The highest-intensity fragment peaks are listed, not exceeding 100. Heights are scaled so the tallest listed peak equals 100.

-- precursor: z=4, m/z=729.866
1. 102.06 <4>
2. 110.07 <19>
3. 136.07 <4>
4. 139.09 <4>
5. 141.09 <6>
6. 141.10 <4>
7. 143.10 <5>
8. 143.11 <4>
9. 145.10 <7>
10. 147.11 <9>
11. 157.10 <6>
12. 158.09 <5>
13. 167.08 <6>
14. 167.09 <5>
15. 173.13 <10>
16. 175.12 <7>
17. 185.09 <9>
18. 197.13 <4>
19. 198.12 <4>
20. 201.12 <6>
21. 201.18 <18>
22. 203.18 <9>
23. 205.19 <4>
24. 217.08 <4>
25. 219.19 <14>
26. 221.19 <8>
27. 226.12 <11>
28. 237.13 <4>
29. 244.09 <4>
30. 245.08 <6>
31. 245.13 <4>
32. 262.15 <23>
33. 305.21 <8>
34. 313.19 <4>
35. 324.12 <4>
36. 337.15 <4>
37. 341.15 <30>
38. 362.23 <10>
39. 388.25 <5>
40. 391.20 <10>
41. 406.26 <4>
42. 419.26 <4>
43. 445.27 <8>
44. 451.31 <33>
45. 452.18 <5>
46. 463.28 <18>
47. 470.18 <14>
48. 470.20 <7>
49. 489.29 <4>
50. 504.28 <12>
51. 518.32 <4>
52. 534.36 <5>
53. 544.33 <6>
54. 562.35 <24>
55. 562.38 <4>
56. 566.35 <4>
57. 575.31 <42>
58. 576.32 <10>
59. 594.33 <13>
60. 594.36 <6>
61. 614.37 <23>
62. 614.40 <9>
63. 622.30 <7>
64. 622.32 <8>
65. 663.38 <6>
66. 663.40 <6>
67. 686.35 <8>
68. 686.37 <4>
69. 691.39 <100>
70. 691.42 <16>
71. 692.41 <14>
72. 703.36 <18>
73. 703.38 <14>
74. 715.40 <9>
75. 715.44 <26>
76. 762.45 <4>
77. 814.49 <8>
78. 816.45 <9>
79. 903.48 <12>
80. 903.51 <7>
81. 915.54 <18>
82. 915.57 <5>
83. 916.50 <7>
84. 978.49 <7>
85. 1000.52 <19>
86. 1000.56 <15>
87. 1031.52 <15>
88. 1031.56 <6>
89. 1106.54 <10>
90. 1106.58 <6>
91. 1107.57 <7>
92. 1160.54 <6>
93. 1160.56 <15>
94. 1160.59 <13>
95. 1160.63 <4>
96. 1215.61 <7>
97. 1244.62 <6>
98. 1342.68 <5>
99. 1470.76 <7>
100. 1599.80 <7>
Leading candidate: [iTRAQ8plex]-TTSPATDAGHVQETSEPSLQALESR
Estimated confidence: 99%
Other possibilities: none
PTMs: an iTRAQ 8-plex tag on the N-terminus | Elemental formula: C114[13C]7H198N35[15N]O47 | Bond coverage: 18 of 24 | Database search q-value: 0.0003 | From protein: Aminoacyl tRNA synthase complex-interacting multifunctional protein 2 (Aimp2, Q8R010) | Neutral mass: 2915.435 Da
Peak identities: E immonium = 102.06 | H immonium = 110.07 | y1-17 = 158.09 | y1 = 175.12 | internal DAG = 244.09 | y2-17 = 245.13 | y2 = 262.15 | tag ion = 305.21 | internal LQA = 313.19 | y3 = 391.20 | b1 = 406.26 | b2-18 = 489.29 | y4 = 504.28 | a3 = 566.35 | y5 = 575.31 | b3-18 = 576.32 | b3 = 594.33 | b10^2+ = 622.32 | y6-17 = 686.35 | b4 = 691.39 | y6 = 703.38 | y7 = 816.45 | y8 = 903.48 | b7 = 978.49 | y9 = 1000.52 | b8-18 = 1031.52 | b9 = 1106.54 | b11 = 1342.68 | b12 = 1470.76 | b13 = 1599.80

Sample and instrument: The biological source of the sample is Mus musculus. Conditions of this sample: material: cultured fibroblast cells; time: 24 h treatment; medium: DMEM with 10% fetal bovine serum; mixed in run: normal NIH-3T3 and Ras-transformed NIH-3T3 cells treated with vehicle (DMSO), geldanamycin, PU-H71 or pochoxime A. Digestion enzyme: trypsin. Mass spectrometer: TripleTOF 5600.